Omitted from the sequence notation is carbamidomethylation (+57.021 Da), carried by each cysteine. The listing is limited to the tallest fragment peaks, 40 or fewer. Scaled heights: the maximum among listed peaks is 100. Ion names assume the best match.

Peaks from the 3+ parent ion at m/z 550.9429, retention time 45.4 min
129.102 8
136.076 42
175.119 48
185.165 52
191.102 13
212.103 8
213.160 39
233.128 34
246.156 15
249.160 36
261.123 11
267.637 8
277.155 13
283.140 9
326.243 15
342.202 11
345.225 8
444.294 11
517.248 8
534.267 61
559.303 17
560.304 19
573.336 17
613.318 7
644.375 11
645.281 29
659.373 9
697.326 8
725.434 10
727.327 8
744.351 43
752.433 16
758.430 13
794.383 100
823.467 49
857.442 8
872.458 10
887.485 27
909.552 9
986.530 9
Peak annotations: 136.076 [imm. Y] | 175.119 [y1] | 233.128 [int(PY-CO)] | 261.123 [int(PY)] | 267.637 [y4^2+] | 534.267 [y4] | 645.281 [b6] | 697.326 [y5] | 727.327 [b7-NH3] | 744.351 [b7] | 794.383 [y6] | 857.442 [b8]
Leading candidate: KNTDADVIPYPFDR
Probability: 90%
PTMs: none
Formula: C74H111N19O24
Calculated mass: 1649.8049 Da
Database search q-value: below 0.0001
Order not fixed by the main ion series: K1-D6, P11-D13
Probably co-isolated: VLLVPNAANNAEVVAR (3+, m/z 550.65): 213.160 [b2] | 246.156 [y2] | 326.243 [b3] | 345.225 [y3] | 444.294 [y4] | 573.336 [y5] | 644.375 [y6] | 872.458 [y8]

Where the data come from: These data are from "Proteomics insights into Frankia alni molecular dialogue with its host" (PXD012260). The sample was prepared from Frankia alni ACN14a. Sample conditions: strain: ACN14a. The proteins were cleaved with trypsin. Spectrometer: Q Exactive.